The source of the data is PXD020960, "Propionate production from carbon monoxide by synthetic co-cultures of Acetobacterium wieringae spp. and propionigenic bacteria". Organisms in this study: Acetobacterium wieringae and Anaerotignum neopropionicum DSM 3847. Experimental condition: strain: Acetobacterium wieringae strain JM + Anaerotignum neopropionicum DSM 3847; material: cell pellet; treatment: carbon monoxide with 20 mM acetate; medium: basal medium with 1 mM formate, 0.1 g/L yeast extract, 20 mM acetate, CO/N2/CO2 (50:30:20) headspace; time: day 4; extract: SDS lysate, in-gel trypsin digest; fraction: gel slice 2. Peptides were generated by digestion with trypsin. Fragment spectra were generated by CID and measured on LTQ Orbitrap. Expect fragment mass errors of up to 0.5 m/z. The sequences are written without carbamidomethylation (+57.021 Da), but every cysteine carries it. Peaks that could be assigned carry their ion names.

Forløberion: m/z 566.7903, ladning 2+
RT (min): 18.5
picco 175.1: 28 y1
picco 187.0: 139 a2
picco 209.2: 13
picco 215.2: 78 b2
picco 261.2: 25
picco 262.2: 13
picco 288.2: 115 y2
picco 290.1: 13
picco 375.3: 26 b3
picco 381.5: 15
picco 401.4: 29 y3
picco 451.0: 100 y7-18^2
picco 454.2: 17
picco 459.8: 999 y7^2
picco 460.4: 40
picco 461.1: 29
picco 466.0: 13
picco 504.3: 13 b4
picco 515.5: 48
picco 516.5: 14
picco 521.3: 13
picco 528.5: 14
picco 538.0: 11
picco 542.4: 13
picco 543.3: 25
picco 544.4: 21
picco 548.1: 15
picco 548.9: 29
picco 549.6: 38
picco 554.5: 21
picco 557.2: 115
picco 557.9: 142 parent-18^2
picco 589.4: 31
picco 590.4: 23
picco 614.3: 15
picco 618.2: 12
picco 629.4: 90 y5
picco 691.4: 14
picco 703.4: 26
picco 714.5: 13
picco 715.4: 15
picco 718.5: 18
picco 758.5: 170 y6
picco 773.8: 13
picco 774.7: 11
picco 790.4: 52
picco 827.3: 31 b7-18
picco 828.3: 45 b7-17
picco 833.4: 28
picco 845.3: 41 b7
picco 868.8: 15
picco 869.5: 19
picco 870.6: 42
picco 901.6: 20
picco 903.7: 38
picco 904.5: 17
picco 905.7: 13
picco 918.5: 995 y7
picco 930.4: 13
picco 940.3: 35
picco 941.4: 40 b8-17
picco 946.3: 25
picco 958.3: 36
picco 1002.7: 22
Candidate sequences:
* TICENNIIR [almost certain, 99%]
Chemical formula: C46H81N15O16S
Explained intensity: 73%
Bond coverage: 6 of 8
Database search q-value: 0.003
Specificity: one end was not made by the enzyme
Order not fixed by the main ion series: T1-I2